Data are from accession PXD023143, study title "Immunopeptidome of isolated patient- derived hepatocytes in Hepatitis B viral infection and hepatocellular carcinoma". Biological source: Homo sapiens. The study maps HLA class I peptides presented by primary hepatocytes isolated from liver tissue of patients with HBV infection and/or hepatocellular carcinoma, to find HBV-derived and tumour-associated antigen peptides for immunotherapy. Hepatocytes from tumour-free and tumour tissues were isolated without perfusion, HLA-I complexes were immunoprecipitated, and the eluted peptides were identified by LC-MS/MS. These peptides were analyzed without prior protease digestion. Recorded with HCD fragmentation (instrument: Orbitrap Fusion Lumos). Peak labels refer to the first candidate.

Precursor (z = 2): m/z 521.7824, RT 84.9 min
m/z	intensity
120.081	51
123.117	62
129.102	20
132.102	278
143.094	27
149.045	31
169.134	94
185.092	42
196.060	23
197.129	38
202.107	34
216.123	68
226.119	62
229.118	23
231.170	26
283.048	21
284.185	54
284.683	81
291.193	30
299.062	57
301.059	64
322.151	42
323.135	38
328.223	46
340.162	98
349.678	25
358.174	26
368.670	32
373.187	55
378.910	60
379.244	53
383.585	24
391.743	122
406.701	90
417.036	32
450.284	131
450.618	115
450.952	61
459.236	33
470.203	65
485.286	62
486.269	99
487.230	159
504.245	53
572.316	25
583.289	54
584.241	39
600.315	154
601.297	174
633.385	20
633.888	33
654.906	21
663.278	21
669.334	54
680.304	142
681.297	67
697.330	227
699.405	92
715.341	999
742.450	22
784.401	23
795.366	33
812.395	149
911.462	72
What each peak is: y(1) +L 132.102; y(2) +V 231.170; y(3) +P 328.223; b(3) +NPQ 340.162; b(4) +F 487.230; b(5) +L 600.315; b(6) +D 715.341; b(7) +P 812.395; b(8) +V 911.462; b(3)-H2O 322.151; b(3)-NH3 323.135; b(4)-NH3 470.203; b(5)-NH3 583.289; b(6)-H2O 697.330; b(7)-NH3 795.366; a(4) 459.236; a(5) 572.316; a(7) 784.401; internal-PV-CO 169.134; internal-PV 197.129; internal-PQ 226.119; internal-LD 229.118; internal-PQF 373.187; internal-PQFL 486.269; internal-QFLD 504.245; internal-PQFLD 601.297; imm F 120.081
Suggested sequence: NPQFLDPVL - very high, 99%
Modified residues: none; Theoretical neutral mass: 1041.5495 Da; Error: +0.7 ppm; Matched intensity: 62%; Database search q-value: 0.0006; Measured neutral mass: 1041.550 Da